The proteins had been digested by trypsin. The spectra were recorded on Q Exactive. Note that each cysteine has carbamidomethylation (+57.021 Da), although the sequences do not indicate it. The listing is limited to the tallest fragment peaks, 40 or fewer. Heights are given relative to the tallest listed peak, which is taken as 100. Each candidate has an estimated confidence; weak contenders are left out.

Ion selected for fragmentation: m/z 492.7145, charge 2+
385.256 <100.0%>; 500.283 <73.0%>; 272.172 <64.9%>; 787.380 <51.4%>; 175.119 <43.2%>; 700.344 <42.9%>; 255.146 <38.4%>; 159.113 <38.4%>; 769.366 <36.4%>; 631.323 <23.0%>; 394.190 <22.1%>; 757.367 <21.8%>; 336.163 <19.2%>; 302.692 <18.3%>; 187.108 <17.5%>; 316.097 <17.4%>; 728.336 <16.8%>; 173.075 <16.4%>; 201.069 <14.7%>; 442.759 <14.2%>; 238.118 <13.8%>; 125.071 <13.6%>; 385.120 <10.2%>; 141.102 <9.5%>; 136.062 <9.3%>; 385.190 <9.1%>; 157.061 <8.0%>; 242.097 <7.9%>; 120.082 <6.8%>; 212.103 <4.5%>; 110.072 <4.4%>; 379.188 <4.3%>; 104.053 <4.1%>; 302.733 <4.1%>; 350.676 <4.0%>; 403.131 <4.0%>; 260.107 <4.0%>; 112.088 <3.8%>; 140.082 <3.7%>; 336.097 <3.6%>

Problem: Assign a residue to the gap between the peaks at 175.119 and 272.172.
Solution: Subtraction gives 97.053, which matches the residue mass of proline (P) (97.053).

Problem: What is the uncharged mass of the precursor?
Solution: With 1.00728 as the proton mass, (m/z − 1.00728) × 2 = 983.414 Da.

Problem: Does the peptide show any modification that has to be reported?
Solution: Modified: yes (phosphorylation on S3).

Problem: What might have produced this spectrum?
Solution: VSS[Phospho]MDLPR 99%

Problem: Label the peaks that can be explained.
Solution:
y3	385.256
y4	500.283
y2	272.172
y7-H3PO4	787.380
y1	175.119
y6-H3PO4	700.344
y2-NH3	255.146
a2	159.113
y5	631.323
y7-H3PO4++	394.190
b2	187.108
M immonium	104.053
y6-H3PO4++	350.676
R-NH3 immonium	112.088
b3-H2O	336.097

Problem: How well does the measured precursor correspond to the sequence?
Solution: Theory gives m/z 492.7146; the error is then -0.3 ppm.

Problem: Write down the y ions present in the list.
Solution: y1, y2, y3, y4 and y5.